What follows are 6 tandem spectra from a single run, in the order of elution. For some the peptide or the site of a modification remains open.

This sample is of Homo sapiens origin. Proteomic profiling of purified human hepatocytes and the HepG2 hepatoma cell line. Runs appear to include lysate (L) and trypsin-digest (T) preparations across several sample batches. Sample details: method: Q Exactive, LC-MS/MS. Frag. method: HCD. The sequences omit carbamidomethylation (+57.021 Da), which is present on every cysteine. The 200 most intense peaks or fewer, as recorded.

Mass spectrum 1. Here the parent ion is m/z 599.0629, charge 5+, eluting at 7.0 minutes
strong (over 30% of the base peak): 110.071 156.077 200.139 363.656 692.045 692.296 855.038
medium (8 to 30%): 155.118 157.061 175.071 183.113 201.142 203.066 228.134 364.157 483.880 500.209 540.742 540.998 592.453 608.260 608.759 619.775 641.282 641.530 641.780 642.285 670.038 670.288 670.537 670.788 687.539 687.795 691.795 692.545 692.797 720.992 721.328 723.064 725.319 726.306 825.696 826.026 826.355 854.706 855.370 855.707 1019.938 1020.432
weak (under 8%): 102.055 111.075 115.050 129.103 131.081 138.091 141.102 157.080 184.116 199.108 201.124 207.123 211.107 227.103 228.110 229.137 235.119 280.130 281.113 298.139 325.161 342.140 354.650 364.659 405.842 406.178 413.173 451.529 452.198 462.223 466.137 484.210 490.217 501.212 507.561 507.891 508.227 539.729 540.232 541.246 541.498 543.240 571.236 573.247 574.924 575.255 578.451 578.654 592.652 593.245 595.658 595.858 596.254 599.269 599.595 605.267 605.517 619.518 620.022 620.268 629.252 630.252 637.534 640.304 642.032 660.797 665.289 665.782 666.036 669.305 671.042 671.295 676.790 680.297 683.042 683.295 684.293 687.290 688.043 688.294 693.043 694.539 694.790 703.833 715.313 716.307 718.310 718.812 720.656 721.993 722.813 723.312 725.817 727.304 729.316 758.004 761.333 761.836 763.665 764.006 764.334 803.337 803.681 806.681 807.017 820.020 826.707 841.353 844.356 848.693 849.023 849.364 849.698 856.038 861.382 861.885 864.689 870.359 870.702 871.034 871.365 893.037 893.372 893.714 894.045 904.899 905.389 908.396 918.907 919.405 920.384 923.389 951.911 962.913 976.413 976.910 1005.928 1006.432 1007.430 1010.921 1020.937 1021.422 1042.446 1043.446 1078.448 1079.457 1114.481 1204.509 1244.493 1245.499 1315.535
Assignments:
mz,ion
200.139,a2
363.656,y7^2
156.077,y1
110.071,Imm-H
855.038,y25^3+i
228.134,b2
855.370,y25^3+2i
203.066,SD internal
183.113,LS-H2O internal
726.306,y7
826.026,y24^3+i
364.157,y7^2+i
854.706,y25^3
608.260,y12^2
500.209,y5
175.071,SD-CO internal
855.707,y25^3+3i
720.992,y21^3+i
826.355,y24^3+2i
201.142,a2+i
825.696,y24^3
483.880,y14^3
608.759,y12^2+i
721.328,y21^3+2i
725.319,y14^2
720.656,y21^3
539.729,y11^2
507.561,y15^3
227.103,EP internal
571.236,PESAGE internal
364.659,y7^2+2i
893.714,y26^3+2i
211.107,b2-NH3
507.891,y15^3+i
629.252,y6
508.227,y15^3+2i
595.658,prec-NH3^5
727.304,y7+i
725.817,y14^2+i
199.108,EP-CO internal
1078.448,y11
764.006,y22^3+i
342.140,y3
451.529,y13^3
595.858,prec-NH3^5+i
893.037,y26^3
893.372,y26^3+i
484.210,y14^3+i
235.119,PH internal
298.139,b3-NH3
894.045,y26^3+3i
1021.422,y10
201.124,LS internal
354.650,y7-H2O^2
763.665,y22^3
229.137,b2+i
157.080,y1+i
764.334,y22^3+2i
807.017,y23^3+i
413.173,y4
540.232,y11^2+i
543.240,b10^2
501.212,y5+i
716.307,y14-H2O^2
630.252,y6+i
102.055,Imm-E
111.075,Imm-H+i
184.116,LS-H2O internal+i
806.681,y23^3
405.842,y12^3
406.178,y12^3+i
640.304,PRGEAE internal
920.384,y9
676.790,y13^2
207.123,PH-CO internal
1079.457,y11+i
Top hit: NLSDSGEEPRGEAEAPHHGTGHPESAGEH
P(correct): 99%
Elemental formula: C121H179N41O49
Monoisotopic mass: 2990.2775 Da
Protein match: Ran-binding protein 3 (RANBP3, Q9H6Z4)
Residues the ladder does not order: N1-L2, P9-R10, G11-E14, G21-H22, G27-E28

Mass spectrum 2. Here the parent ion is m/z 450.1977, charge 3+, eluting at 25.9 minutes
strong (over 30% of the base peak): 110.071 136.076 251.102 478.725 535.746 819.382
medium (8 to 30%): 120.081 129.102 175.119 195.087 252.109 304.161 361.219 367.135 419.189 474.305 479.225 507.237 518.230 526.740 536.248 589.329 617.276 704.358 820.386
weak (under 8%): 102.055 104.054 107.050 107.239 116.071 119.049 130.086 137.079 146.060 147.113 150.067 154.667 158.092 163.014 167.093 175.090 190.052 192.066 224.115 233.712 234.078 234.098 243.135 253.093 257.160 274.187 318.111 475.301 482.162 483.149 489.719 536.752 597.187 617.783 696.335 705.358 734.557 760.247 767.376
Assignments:
mz,ion
251.102,a2
136.076,Imm-Y
110.071,Imm-H
535.746,y10^2
819.382,y7
478.725,y8^2
361.219,y3
536.248,y10^2+i
175.119,y1
507.237,y9^2
474.305,y4
252.109,GGH internal
704.358,y6
479.225,y8^2+i
820.386,y7+i
589.329,y5
617.276,y11^2
367.135,GGHD internal
526.740,y10-H2O^2
195.087,GH internal
536.752,y10^2+2i
137.079,Imm-Y+i
253.093,HD internal
274.187,y2
257.160,y2-NH3
617.783,y11^2+i
705.358,y6+i
760.247,b7
158.092,y1-NH3
167.093,GH-CO internal
318.111,b3-H2O
483.149,HDDD internal
Top hit: N(deam)YGGHDDDLSVR
P(correct): 99%
Elemental formula: C55H81N17O23
Monoisotopic mass: 1347.5691 Da
Protein match: Ubiquitin carboxyl-terminal hydrolase 7 (USP7, Q93009)
Residues the ladder does not order: none

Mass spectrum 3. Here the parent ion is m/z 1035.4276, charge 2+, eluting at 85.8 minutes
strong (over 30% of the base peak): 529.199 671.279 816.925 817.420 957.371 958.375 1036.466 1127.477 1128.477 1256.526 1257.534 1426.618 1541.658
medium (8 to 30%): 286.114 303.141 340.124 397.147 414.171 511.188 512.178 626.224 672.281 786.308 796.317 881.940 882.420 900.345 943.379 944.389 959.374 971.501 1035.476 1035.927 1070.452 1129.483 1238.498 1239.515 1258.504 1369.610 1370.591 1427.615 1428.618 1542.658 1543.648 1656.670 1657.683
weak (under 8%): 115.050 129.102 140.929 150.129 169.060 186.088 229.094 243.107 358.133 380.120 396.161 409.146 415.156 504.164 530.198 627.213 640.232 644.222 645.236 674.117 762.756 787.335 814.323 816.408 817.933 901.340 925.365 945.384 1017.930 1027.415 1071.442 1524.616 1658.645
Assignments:
mz,ion
957.371,y8
1127.477,y10
1128.477,y10+i
958.375,y8+i
671.279,y5
1257.534,y11+i
1256.526,y11
1541.658,y14
1426.618,y13
529.199,b7
1542.658,y14+i
1427.615,y13+i
672.281,y5+i
786.308,y6
1129.483,y10+2i
397.147,b6-NH3
959.374,y8+2i
1070.452,y9
414.171,b6
1657.683,y15+i
943.379,b11
286.114,b5
512.178,b7-NH3
1428.618,y13+2i
900.345,y7
1238.498,y11-H2O
626.224,b8-H2O
796.317,b10-H2O
1656.670,y15
511.188,b7-H2O
1369.610,y12
944.389,b11+i
530.198,b7+i
186.088,GQ internal
243.107,GGQ internal
1524.616,y14-NH3
396.161,b6-H2O
229.094,b4
925.365,b11-H2O
814.323,b10
901.340,y7+i
358.133,GGQD internal
945.384,b11+2i
644.222,b8
115.050,b2
Top hit: GGGGGQDN(deam)GLEGLGNDSRDMY
P(correct): 99%
Elemental formula: C81H124N26O36S
Monoisotopic mass: 2068.8392 Da
Protein match: U1 small nuclear ribonucleoprotein 70 kDa (SNRNP70, P08621)
Residues the ladder does not order: S17-Y21

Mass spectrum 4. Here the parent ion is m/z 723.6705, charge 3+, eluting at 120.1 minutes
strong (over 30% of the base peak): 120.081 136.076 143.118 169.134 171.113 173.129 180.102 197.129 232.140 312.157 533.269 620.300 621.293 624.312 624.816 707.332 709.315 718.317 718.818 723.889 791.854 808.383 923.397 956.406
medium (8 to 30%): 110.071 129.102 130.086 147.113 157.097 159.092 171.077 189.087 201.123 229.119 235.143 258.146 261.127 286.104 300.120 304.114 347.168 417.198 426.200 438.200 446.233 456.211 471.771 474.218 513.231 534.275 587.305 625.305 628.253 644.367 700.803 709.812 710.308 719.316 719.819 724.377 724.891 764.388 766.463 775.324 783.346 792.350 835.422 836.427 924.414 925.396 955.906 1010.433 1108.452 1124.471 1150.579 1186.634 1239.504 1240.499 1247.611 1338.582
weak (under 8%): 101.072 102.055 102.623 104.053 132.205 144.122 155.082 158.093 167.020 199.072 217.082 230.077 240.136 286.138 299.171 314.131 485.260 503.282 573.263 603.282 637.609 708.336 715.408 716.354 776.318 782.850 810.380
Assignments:
mz,ion
232.140,y2
718.317,y14^2
707.332,y7
143.118,a2
808.383,y8
120.081,Imm-F
718.818,y14^2+i
620.300,y6
173.129,IS-CO internal
791.854,y15^2
169.134,PV-CO internal
533.269,y5
171.113,b2
312.157,PVD internal
923.397,y9
197.129,PV internal
709.315,y14-H2O^2
719.316,y14^2+2i
347.168,y3
1239.504,y12
1010.433,y10
304.114,STD internal
709.812,y14-H2O^2+i
456.211,b5-H2O
201.123,IS internal
474.218,b5
286.104,STD-H2O internal
587.305,b6
417.198,ISTD internal
719.819,y14^2+3i
446.233,y4
1124.471,y11
426.200,PVDN internal
628.253,PVDNSD internal
1240.499,y12+i
171.077,ST-H2O internal
229.119,DI internal
783.346,y15-NH3^2
534.275,y5+i
513.231,PVDNS internal
258.146,b3
710.308,y14-H2O^2+2i
792.350,y15^2+i
1338.582,y13
189.087,ST internal
603.282,y6-NH3
708.336,y7+i
782.850,y15-H2O^2
217.082,TD internal
716.354,b7-H2O
230.077,DN internal
199.072,TD-H2O internal
240.136,b3-H2O
144.122,a2+i
158.093,y1-NH3
Top hit: GISTDIFPVDNSDTSSSVDGR
P(correct): 99%
Elemental formula: C89H141N25O38
Monoisotopic mass: 2167.9869 Da
Protein match: PHD finger protein 14 (PHF14, O94880)
Residues the ladder does not order: G1-I2, T4-D5, G20-R21

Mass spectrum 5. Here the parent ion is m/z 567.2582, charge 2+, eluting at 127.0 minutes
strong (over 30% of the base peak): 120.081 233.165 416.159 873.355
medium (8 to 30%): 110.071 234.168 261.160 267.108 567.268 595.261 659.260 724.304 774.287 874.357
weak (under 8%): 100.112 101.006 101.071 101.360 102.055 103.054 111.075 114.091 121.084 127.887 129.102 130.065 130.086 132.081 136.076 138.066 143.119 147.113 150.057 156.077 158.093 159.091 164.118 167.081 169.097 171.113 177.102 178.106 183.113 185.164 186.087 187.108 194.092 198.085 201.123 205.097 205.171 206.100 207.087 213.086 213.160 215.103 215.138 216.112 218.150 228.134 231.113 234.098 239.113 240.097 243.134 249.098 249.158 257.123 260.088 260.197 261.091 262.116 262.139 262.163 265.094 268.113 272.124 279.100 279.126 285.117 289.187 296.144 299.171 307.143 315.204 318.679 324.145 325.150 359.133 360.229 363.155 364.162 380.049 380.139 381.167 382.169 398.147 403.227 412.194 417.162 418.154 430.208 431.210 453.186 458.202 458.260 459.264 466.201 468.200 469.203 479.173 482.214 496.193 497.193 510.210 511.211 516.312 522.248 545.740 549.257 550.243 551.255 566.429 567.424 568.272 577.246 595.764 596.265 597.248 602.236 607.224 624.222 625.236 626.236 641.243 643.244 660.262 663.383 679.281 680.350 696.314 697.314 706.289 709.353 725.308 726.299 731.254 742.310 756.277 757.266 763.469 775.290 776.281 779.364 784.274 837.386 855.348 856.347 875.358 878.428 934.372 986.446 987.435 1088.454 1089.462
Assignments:
mz,ion
233.165,a2
120.081,Imm-F
873.355,y7
416.159,y3
261.160,b2
110.071,Imm-H
774.287,y6
874.357,y7+i
659.260,y5
234.168,a2+i
267.108,HE internal
121.084,Imm-F+i
496.193,DGWH internal
775.290,y6+i
417.162,y3+i
381.167,GWH internal
510.210,GWHE internal
660.262,y5+i
262.163,b2+i
159.091,Imm-W
875.358,y7+2i
855.348,y7-H2O
185.164,IV-CO internal
261.091,y2-H2O
986.446,y8
239.113,HE-CO internal
249.098,HE-H2O internal
324.145,WH internal
602.236,y4
497.193,DGWH internal+i
756.277,y6-H2O
102.055,Imm-E
215.103,VD internal
382.169,GWH internal+i
272.124,VDG internal
187.108,VD-CO internal
511.211,GWHE internal+i
279.100,y2
856.347,y7-H2O+i
268.113,HE internal+i
398.147,y3-H2O
213.160,IV internal
360.229,b3
150.057,y1
111.075,Imm-H+i
359.133,DGW internal
458.202,VDGW internal
453.186,WHE internal
641.243,y5-H2O
325.150,WH internal+i
Top hit: FIVDGWHEM
P(correct): 99%
Elemental formula: C53H72N12O14S
Monoisotopic mass: 1132.5012 Da
Protein match: Hydroxyacyl-coenzyme A dehydrogenase, mitochondrial (HADH, Q16836)
Residues the ladder does not order: none

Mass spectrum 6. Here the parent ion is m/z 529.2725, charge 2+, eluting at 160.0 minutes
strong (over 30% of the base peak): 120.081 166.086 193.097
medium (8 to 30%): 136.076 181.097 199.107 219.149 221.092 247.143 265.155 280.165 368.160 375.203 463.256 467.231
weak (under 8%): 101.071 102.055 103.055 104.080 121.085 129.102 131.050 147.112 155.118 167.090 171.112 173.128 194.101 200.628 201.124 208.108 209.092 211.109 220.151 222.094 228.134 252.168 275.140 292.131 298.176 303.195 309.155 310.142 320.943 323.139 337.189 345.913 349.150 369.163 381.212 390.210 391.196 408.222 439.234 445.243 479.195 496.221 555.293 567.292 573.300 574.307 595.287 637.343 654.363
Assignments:
mz,ion
120.081,Imm-F
136.076,Imm-Y
375.203,VQF internal
121.085,Imm-F+i
101.071,Imm-Q
102.055,y1-H2O
Top hit: (ac)-RYTVQFTT
P(correct): 60%
Close rivals: anything else - 40%